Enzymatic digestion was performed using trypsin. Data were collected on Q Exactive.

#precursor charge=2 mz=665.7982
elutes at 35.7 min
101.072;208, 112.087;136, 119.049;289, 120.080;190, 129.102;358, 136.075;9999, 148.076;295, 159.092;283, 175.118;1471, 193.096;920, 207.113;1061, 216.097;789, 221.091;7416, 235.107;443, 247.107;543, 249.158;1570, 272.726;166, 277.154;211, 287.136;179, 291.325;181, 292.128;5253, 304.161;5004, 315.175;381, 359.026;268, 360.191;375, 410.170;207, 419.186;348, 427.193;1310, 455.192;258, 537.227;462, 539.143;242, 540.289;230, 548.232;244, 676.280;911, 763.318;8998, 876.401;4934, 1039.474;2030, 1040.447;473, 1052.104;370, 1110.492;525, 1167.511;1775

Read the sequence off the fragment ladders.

For the precursor at m/z 665.7982 in charge state 2+, the neutral mass is 1329.582 Da.

y ladder as read from the C-terminus, with water plus a proton (19.018) as the base:
y1 175.118: +156.100 = R
y2 304.161: +129.043 = E
y3 419.186: +115.025 = D
y4 548.232: +129.046 = E
y5 676.280: +128.048 = Q
y6 763.318: +87.038 = S
y7 876.401: +113.083 = L/I
y8 1039.474: +163.073 = Y
y9 1110.492: +71.018 = A
y10 1167.511: +57.019 = G
Final y -> MH+: 163.08 = Y

b series, N-terminal end first, starting from the mass of a proton (1.007):
b2 221.091: +220.084 = a gap that could be G + Y
b3 292.128: +71.037 = A
b4 455.192: +163.064 = Y

Match: YGAYISQEDER, calculated mass 1329.584 Da. The mass differences alone cannot distinguish L from I.

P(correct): 0.99
Peak annotations: imm Y = 136.075 | y6 = 763.318 | b2 = 221.091 | b3 = 292.128 | y2 = 304.161 | y7 = 876.401 | y8 = 1039.474 | y10 = 1167.511 | YI-CO internal = 249.158 | y1 = 175.118 | a4 = 427.193 | AY-CO internal = 207.113 | a2 = 193.096 | y5 = 676.280 | SQ internal = 216.097 | y9 = 1110.492 | AY internal = 235.107 | y3 = 419.186 | b4 = 455.192 | y4 = 548.232 | YI internal = 277.154 | imm Q = 101.072 | y2-NH3 = 287.136 | imm R-NH3 = 112.087